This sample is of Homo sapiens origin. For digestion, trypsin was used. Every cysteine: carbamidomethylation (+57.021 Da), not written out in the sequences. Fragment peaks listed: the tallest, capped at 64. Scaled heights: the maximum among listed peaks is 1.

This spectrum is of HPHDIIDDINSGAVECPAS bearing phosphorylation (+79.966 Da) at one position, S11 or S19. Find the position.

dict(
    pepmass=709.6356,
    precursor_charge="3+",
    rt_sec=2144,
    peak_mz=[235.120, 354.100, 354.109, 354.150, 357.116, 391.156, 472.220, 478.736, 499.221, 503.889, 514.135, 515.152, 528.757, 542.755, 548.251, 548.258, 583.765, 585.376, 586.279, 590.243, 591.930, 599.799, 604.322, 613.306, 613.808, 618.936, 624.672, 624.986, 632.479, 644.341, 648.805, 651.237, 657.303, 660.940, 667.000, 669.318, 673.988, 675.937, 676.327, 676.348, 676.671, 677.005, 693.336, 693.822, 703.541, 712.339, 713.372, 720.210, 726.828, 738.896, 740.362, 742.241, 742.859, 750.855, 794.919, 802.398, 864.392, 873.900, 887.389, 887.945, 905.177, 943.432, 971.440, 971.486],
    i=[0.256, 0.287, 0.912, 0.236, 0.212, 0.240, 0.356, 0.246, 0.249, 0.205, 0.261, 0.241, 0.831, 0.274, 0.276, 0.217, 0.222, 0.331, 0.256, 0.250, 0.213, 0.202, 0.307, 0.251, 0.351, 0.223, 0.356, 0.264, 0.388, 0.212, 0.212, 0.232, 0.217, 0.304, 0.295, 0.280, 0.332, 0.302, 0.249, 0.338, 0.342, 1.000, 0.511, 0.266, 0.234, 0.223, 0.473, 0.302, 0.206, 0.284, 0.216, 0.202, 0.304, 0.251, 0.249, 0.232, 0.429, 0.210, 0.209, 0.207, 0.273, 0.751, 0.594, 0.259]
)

When tested against y3 at 354.109, b13 2+ at 693.336 and b18 2+ at 971.440, the placement at S19 holds and the placement at S11 does not. The modified residue is S19: HPHDIIDDINSGAVECPAS(ph).

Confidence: almost certain, 98%
Annotated peaks:
235.120	b2
354.109	y3
472.220	b8 2+
514.135	y4
528.757	b9 2+
648.805	b12-H2O 2+
693.336	b13 2+
713.372	b6
742.241	y6
742.859	b14 2+
887.389	b16 2+
943.432	b8
971.440	b18 2+